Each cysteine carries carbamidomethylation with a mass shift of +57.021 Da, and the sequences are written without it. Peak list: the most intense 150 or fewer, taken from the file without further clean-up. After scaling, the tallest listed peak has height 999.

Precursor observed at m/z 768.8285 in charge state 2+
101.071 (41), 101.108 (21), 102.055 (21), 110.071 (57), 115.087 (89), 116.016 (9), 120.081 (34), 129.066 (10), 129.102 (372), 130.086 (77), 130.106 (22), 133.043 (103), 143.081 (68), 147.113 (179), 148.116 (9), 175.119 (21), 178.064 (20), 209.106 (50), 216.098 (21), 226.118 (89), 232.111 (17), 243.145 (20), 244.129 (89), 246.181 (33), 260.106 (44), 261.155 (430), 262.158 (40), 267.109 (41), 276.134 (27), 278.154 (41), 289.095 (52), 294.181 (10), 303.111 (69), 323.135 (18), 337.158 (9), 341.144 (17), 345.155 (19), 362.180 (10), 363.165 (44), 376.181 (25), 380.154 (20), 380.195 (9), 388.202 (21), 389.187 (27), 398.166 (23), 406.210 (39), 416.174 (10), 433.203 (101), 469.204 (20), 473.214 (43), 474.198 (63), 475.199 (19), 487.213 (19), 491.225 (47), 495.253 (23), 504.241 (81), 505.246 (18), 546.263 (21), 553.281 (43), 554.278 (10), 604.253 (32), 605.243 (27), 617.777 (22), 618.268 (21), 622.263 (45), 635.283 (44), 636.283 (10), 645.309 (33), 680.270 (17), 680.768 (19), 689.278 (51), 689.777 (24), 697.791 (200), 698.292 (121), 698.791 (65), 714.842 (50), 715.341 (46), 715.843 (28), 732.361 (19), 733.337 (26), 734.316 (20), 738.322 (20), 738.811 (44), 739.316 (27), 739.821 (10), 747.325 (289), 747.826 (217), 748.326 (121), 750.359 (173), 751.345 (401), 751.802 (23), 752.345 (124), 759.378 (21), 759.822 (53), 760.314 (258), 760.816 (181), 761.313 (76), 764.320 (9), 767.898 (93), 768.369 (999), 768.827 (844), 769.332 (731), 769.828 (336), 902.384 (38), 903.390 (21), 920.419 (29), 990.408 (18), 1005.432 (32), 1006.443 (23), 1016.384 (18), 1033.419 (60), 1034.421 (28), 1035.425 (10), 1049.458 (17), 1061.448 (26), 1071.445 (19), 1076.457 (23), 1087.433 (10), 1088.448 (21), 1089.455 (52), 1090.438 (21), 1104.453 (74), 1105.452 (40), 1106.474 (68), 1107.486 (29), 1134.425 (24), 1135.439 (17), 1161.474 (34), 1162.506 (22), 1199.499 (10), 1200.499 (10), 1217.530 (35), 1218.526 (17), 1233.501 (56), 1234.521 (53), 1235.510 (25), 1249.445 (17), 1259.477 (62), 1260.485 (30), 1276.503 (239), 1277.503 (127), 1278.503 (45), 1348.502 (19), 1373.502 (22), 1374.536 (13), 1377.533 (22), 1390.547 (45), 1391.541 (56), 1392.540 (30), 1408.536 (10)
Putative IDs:
1. (+43.01)-VCQGEREMAGDNK	99%
Mods: carbamylation on the N-terminus | Theoretical neutral mass: 1535.6457 Da | Precursor mass error: -2.1 ppm | Explained intensity: 59% | Cleavages seen: 12 of 12 | Protein: Stress-70 protein, mitochondrial (HSPA9, P38646) | Position in protein: 486-498 | Observed mass: 1535.642 Da | Stretches of unproven order: none
Peak identities:
immonium Q: 101.071
immonium K: 101.108
immonium E: 102.055
a1: 115.087
AG internal: 129.066
y1-H2O: 129.102
y1-NH3: 130.086
y1-H2O isotope: 130.106
immonium C(cam): 133.043
b1: 143.081
y1: 147.113
y1 isotope: 148.116
y2-H2O: 243.145
y2-NH3: 244.129
MAG internal: 260.106
y2: 261.155
y2 isotope: 262.158
CQ internal: 289.095
b2: 303.111
y3: 376.181
y4-NH3: 416.174
y4: 433.203
y5-NH3: 487.213
y5: 504.241
y5 isotope: 505.246
y11++: 617.777
y6: 635.283
y6 isotope: 636.283
y12-NH3++: 689.278
y12-NH3++ isotope: 689.777
y12++: 697.791
y12++ isotope: 698.292
y12++ 2nd isotope: 698.791
precursor-H2O++: 759.822
precursor-NH3++: 760.314
precursor-NH3++ isotope: 760.816
precursor-NH3++ 2nd isotope: 761.313
y7: 764.320
precursor++: 768.827
precursor++ isotope: 769.332
precursor++ 2nd isotope: 769.828
b7: 902.384
b7 isotope: 903.390
y8: 920.419
b8-NH3: 1016.384
b8: 1033.419
b8 isotope: 1034.421
b8 2nd isotope: 1035.425
y9: 1049.458
a9: 1076.457
b9-NH3: 1087.433
y10-NH3: 1089.455
b9: 1104.453
b9 isotope: 1105.452
y10: 1106.474
y10 isotope: 1107.486
b10: 1161.474
y11-NH3: 1217.530
y11-NH3 isotope: 1218.526
b11-NH3: 1259.477
b11-NH3 isotope: 1260.485
b11: 1276.503
b11 isotope: 1277.503
b11 2nd isotope: 1278.503
b12-NH3: 1373.502
y12-NH3: 1377.533
b12: 1390.547
b12 isotope: 1391.541
b12 2nd isotope: 1392.540

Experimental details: Sample origin: Homo sapiens. The proteins were cleaved with trypsin. Note that fragmentation was by HCD.